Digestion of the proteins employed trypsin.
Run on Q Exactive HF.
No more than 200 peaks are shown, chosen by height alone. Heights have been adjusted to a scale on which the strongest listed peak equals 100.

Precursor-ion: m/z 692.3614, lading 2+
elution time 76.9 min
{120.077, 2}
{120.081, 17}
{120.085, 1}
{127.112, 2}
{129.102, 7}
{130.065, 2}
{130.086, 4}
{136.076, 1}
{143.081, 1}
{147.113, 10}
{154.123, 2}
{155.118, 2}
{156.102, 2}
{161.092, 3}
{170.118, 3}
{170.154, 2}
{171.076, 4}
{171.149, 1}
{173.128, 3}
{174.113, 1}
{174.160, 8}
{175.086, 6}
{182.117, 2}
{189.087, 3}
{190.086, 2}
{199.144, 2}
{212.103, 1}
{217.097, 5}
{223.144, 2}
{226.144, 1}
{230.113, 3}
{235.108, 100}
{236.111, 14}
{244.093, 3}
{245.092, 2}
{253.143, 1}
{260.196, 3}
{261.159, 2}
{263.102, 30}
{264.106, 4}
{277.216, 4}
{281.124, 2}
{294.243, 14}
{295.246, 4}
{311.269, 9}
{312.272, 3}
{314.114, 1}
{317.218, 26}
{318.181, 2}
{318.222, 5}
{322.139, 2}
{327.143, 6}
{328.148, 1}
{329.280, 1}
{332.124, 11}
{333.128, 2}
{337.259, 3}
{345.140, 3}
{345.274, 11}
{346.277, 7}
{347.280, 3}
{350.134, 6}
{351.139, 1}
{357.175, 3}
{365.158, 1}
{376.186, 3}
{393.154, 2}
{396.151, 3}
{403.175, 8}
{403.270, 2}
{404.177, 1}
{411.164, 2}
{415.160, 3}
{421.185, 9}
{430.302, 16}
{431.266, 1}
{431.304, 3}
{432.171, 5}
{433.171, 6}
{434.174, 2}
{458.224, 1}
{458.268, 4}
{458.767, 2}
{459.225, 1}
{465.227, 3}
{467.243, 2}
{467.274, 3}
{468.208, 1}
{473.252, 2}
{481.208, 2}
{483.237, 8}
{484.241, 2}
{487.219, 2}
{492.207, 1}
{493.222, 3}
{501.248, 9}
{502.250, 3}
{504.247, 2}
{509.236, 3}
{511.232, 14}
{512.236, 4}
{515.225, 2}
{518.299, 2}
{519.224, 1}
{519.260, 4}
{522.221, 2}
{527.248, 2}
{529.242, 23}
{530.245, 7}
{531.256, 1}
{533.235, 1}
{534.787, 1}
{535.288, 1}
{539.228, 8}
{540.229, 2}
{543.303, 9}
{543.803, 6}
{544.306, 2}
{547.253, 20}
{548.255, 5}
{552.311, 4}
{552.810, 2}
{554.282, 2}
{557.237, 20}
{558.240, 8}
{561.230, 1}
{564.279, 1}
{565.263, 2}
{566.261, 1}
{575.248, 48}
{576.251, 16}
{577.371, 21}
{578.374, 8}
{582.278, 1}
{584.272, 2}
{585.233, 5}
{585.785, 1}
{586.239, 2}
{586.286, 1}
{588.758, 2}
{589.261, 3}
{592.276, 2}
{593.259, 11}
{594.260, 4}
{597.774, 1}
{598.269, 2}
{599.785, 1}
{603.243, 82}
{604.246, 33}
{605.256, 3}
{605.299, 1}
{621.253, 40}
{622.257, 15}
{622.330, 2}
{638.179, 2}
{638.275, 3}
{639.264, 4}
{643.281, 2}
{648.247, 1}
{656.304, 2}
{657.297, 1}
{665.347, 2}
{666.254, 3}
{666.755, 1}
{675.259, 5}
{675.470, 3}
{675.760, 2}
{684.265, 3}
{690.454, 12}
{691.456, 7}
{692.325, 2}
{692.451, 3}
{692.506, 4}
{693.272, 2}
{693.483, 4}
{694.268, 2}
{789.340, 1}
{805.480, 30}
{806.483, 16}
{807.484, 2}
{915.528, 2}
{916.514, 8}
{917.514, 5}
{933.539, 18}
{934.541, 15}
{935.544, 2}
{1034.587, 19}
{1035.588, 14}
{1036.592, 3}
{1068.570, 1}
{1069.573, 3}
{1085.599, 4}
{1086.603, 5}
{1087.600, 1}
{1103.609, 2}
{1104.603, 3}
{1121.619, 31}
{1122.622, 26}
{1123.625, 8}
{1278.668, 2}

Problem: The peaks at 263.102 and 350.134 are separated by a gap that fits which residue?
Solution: The difference is 87.032, which corresponds to serine (S), residue mass 87.032.

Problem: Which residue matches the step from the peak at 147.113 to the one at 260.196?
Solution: The interval measures 113.083 and matches leucine or isoleucine (L/I), residue mass 113.084.

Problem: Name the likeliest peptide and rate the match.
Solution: DFSTQDIFIGLK
Estimated confidence: 0.99

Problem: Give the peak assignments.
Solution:
  147.113 y1
  260.196 y2
  317.218 y3
  430.302 y4
  577.371 y5
  690.454 y6
  805.480 y7
  933.539 y8
  467.274 y8++
  1034.587 y9
  1121.619 y10
  263.102 b2
  350.134 b3
  129.102 y1-H2O
  130.086 y1-NH3
  915.528 y8-H2O
  916.514 y8-NH3
  458.268 y8-H2O++
  1103.609 y10-H2O
  552.311 y10-H2O++
  245.092 b2-H2O
  332.124 b3-H2O
  433.171 b4-H2O
  561.230 b5-H2O
  789.340 b7-H2O
  235.108 a2
  322.139 a3
  161.092 int ST-CO
  171.076 int ST-H2O
  189.087 int ST
  212.103 int TQ-H2O
  230.113 int TQ
  244.093 int QD
  261.159 int IF
  318.181 int FIG
  345.140 int TQD
  357.175 int QDI
  376.186 int DIF
  431.266 int IFIG
  432.171 int STQD
  458.224 int TQDI
  504.247 int QDIF
  120.081 immonium F
  236.111 a2 iso1
  264.106 b2 iso1
  318.222 y3 iso1
  333.128 b3-H2O iso1
  351.139 b3 iso1
  431.304 y4 iso1
  434.174 b4-H2O iso1
  458.767 y8-H2O++ iso1
  552.810 y10-H2O++ iso1
  578.374 y5 iso1
  691.456 y6 iso1
  806.483 y7 iso1
  807.484 y7 iso2
  917.514 y8-NH3 iso1
  934.541 y8 iso1
  935.544 y8 iso2
  1035.588 y9 iso1
  1036.592 y9 iso2
  1104.603 y10-H2O iso1
  1122.622 y10 iso1
  1123.625 y10 iso2

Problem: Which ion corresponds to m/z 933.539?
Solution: That peak, m/z 933.539, is y8: the last 8 residues (QDIFIGLK), charge 1+.